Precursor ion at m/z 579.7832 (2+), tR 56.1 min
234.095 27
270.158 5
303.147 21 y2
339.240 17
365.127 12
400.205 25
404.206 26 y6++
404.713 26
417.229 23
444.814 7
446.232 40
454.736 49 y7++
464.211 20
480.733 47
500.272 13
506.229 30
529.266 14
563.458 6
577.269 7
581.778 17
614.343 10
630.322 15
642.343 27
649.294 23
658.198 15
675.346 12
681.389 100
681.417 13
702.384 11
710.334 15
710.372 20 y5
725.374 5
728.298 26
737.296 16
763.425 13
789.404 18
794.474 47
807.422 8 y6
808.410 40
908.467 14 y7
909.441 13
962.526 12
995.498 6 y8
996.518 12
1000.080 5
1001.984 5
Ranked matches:
* YSTPFFLHF: 99%
Modified residues: none | Calculated mass: 1157.5546 Da | Mass error: -2.4 ppm | Matched intensity: 15% | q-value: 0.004 | Protein: 2-oxoglutarate-dependent ethylene/succinate-forming enzyme (CCNA_00200, A0A0H3C4P2) | Protein's organism: Caulobacter vibrioides | Observed mass: 1157.552 Da | Order taken from the database: F5-L7, H8-F9

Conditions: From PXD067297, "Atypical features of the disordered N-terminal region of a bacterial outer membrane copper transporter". Sample source (organism): Caulobacter vibrioides NA1000. Sample details: strain: NA1000; medium: PYE. Protease: trypsin. Recorded on timsTOF Pro.